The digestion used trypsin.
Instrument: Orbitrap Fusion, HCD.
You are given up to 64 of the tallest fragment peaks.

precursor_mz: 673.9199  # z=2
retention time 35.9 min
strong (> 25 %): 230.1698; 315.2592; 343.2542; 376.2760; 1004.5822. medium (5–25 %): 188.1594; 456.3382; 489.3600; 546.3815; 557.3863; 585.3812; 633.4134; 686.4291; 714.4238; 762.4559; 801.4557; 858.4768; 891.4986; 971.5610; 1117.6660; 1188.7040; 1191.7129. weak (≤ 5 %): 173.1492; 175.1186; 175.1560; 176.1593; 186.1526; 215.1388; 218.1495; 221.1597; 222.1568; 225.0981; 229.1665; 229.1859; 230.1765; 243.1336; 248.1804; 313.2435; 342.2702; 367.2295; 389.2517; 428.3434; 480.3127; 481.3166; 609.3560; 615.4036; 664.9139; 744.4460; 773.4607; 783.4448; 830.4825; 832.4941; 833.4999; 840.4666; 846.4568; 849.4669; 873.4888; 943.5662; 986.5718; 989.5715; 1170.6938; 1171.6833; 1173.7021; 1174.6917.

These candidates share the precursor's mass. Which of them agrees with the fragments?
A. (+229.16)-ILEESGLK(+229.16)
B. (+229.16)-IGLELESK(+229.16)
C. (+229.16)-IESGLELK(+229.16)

A; (+229.16)-ILEESGLK(+229.16). Totals of matched b and y ions: 14 for A, 4 for B and 6 for C.

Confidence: high
Matched peaks: 230.1698 (intact tag) | 343.2542 (b1) | 315.2592 (a1) | 1004.5822 (y7) | 376.2760 (y1) | 585.3812 (b3) | 633.4134 (y4) | 456.3382 (b2) | 714.4238 (b4) | 891.4986 (y6) | 762.4559 (y5) | 858.4768 (b6) | 546.3815 (y3) | 801.4557 (b5) | 971.5610 (b7) | 489.3600 (y2) | 557.3863 (a3) | 686.4291 (a4) | 943.5662 (a7) | 664.9139 (p-H2O^2+) | 773.4607 (a5) | 873.4888 (y6-H2O) | 744.4460 (y5-H2O) | 428.3434 (a2) | 243.1336 (LE internal) | 840.4666 (b6-H2O) | 986.5718 (y7-H2O) | 215.1388 (LE-CO internal) | 615.4036 (y4-H2O) | 783.4448 (b5-H2O) | 830.4825 (a6)